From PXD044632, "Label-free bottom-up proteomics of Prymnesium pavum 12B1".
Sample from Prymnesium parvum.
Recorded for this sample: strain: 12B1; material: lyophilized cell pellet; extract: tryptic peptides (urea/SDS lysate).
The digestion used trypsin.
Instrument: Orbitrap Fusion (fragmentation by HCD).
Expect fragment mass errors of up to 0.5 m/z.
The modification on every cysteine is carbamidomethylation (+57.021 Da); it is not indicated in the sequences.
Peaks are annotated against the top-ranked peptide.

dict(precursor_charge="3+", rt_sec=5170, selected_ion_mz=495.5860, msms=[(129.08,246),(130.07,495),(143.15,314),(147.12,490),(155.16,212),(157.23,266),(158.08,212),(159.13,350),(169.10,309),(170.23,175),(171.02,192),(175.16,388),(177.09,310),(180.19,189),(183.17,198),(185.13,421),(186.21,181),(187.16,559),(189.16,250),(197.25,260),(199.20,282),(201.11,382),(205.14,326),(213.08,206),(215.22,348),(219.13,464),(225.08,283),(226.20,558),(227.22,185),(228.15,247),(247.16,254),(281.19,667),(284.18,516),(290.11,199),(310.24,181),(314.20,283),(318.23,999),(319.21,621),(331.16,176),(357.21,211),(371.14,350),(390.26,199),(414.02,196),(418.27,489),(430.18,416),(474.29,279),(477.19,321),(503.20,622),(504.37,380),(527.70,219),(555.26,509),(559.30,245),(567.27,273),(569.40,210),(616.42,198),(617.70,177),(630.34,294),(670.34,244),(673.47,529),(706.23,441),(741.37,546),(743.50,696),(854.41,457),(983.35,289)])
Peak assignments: b3 at 318.23 | y3 at 319.21 | y7 at 741.37 | y5 at 555.26 | y4 at 418.27 | y8 at 854.41 | y1 at 175.16 | y7^2 at 371.14 | b2 at 205.14 | a2 at 177.09 | a5 at 474.29 | y1-H2O at 157.23 | y6 at 670.34 | y10^2 at 527.70 | a3 at 290.11
Hits:
* M(+15.99)GILAELADHVGSR (confidence 0.99)
Molecular formula: C62H105N19O21S; Monoisotopic mass: 1483.7453 Da; Share of listed intensity explained: 28%; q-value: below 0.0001; From protein: ACT domain-containing protein (AB1Y20_002612, A0AB34J9J7); Protein's organism: Prymnesium parvum